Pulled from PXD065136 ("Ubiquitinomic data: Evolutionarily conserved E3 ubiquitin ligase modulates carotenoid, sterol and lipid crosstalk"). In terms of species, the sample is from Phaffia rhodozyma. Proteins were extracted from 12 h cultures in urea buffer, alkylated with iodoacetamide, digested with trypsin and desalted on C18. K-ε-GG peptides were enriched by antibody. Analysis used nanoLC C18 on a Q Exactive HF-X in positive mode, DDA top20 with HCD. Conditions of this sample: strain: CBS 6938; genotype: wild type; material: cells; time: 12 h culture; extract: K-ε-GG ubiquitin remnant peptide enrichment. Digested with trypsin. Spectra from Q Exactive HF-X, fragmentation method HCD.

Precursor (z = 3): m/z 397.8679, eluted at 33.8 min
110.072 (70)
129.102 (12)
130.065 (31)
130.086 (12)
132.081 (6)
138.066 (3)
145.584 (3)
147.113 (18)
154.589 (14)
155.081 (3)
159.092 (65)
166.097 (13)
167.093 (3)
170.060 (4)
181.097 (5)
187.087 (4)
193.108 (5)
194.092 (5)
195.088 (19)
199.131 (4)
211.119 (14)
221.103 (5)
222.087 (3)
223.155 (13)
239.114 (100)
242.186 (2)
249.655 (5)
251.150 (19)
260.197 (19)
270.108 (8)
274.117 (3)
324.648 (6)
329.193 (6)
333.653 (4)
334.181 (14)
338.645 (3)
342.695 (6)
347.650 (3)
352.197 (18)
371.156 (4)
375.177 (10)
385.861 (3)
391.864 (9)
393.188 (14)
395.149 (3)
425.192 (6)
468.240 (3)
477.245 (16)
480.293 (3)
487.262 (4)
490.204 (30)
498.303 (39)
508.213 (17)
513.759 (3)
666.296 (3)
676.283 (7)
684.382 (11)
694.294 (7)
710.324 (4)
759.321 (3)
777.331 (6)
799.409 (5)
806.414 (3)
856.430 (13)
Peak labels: {"110.072": "H immonium", "129.102": "y1-18", "130.086": "y1-17", "147.113": "y1", "155.081": "internal-PG", "159.092": "W immonium", "199.131": "y3(2+)", "211.119": "a2", "221.103": "b2-18", "223.155": "internal-HI-28", "239.114": "b2", "242.186": "y2-18", "249.655": "y4(2+)", "251.150": "internal-HI", "260.197": "y2", "270.108": "internal-PGD", "334.181": "y5-17(2+)", "338.645": "b6-18(2+)", "342.695": "y5(2+)", "347.650": "b6(2+)", "352.197": "internal-THI", "371.156": "internal-TPGD", "375.177": "b4-18", "391.864": "p-18(3+)", "393.188": "b4", "425.192": "internal-WTH", "468.240": "y8-18(2+)", "477.245": "y8(2+)", "480.293": "y4-18", "490.204": "b5-18", "498.303": "y4", "508.213": "b5", "666.296": "a6", "676.283": "b6-18", "684.382": "y5", "694.294": "b6", "777.331": "b7-18", "799.409": "y6", "856.430": "y7"}
Leading candidate: HTPGDWTHIK
Match confidence: secure
Modifications: none
Elemental formula: C54H78N16O15
Monoisotopic mass: 1190.5833 Da
Species: Phaffia rhodozyma
Neutral mass: 1190.582 Da
Order not shown by the fragments: H1-T2